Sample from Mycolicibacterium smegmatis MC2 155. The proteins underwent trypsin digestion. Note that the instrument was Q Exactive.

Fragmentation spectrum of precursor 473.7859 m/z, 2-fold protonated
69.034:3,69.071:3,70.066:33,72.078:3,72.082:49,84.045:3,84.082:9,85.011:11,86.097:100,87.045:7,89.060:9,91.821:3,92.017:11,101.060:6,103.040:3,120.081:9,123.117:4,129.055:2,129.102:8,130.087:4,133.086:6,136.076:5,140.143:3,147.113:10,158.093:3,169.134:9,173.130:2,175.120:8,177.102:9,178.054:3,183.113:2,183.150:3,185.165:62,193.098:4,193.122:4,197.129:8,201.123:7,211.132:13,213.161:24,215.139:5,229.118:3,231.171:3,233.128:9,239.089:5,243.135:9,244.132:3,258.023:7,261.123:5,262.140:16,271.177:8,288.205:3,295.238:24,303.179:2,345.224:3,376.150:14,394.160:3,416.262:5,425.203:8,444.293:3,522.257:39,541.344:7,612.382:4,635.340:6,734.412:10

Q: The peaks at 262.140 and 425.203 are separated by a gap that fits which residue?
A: Observed 163.063, residue mass 163.063, matched to tyrosine (Y).

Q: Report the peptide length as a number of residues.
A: It contains 8 residues.

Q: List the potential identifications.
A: VIVLPYDK, probability 99%

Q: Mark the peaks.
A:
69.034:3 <unknown>,69.071:3 <unknown>,70.066:33 <imm P>,72.078:3 <unknown>,72.082:49 <imm V>,84.045:3 <unknown>,84.082:9 <imm K-NH3>,85.011:11 <unknown>,86.097:100 <imm L/I>,87.045:7 <unknown>,89.060:9 <unknown>,91.821:3 <unknown>,92.017:11 <unknown>,101.060:6 <unknown>,103.040:3 <unknown>,120.081:9 <unknown>,123.117:4 <unknown>,129.055:2 <unknown>,129.102:8 <y1-H2O+>,130.087:4 <y1-NH3+>,133.086:6 <unknown>,136.076:5 <imm Y>,140.143:3 <unknown>,147.113:10 <y1+>,158.093:3 <unknown>,169.134:9 <unknown>,173.130:2 <unknown>,175.120:8 <unknown>,177.102:9 <unknown>,178.054:3 <unknown>,183.113:2 <unknown>,183.150:3 <unknown>,185.165:62 <a2+>,193.098:4 <unknown>,193.122:4 <unknown>,197.129:8 <unknown>,201.123:7 <unknown>,211.132:13 <unknown>,213.161:24 <b2+>,215.139:5 <unknown>,229.118:3 <unknown>,231.171:3 <unknown>,233.128:9 <internal-PY-CO>,239.089:5 <unknown>,243.135:9 <unknown>,244.132:3 <y2-H2O+>,258.023:7 <unknown>,261.123:5 <internal-PY>,262.140:16 <y2+>,271.177:8 <unknown>,288.205:3 <unknown>,295.238:24 <unknown>,303.179:2 <unknown>,345.224:3 <unknown>,376.150:14 <internal-PYD>,394.160:3 <unknown>,416.262:5 <unknown>,425.203:8 <y3+>,444.293:3 <unknown>,522.257:39 <y4+>,541.344:7 <unknown>,612.382:4 <unknown>,635.340:6 <y5+>,734.412:10 <y6+>